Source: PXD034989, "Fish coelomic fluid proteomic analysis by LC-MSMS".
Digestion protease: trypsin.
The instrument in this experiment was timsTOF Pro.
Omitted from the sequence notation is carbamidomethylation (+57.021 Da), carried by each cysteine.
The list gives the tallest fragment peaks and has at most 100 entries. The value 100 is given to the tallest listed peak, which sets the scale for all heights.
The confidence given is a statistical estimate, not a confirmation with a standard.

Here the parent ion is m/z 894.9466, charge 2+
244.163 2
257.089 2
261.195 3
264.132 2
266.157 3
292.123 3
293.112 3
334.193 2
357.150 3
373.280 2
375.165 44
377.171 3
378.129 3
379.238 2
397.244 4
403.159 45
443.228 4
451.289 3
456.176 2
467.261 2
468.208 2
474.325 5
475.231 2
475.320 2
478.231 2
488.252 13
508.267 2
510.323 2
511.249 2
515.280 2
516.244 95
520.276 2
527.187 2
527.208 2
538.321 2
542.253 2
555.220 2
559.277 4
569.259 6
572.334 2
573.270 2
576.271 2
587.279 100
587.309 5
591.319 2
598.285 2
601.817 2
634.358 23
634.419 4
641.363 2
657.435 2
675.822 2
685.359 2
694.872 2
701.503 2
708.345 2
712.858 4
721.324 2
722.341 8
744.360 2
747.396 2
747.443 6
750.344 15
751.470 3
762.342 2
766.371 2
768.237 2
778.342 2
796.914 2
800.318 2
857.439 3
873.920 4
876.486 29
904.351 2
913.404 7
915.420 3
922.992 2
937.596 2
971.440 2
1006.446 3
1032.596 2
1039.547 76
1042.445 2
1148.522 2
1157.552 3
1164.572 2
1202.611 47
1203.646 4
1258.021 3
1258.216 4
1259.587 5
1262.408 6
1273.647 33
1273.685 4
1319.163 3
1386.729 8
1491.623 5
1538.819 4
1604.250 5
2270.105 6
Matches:
1) (pyro)-QSGFLAYYEICTLLK	0.99
Modified residues: cyclisation to pyroglutamate on the N-terminus
Calculated mass: 1787.8804 Da
Mass error: -1.0 ppm
Explained intensity: 73%
Backbone bonds with an ion: 9 of 14
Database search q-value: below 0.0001
Order not shown by the fragments: Q1-F4, L13-K15
Fragment matches: y3 at 373.280 | y4 at 474.325 | y5 at 634.358 | y6 at 747.443 | y7 at 876.486 | y8 at 1039.547 | y8^2+ at 520.276 | y9 at 1202.611 | y9^2+ at 601.817 | y10 at 1273.647 | y11 at 1386.729 | b4 at 403.159 | b5 at 516.244 | b6 at 587.279 | b7 at 750.344 | b8 at 913.404 | b9 at 1042.445 | y11-NH3^2+ at 685.359 | a4 at 375.165 | a5 at 488.252 | int YE at 293.112 | int YYE at 456.176 | int YYEI at 569.259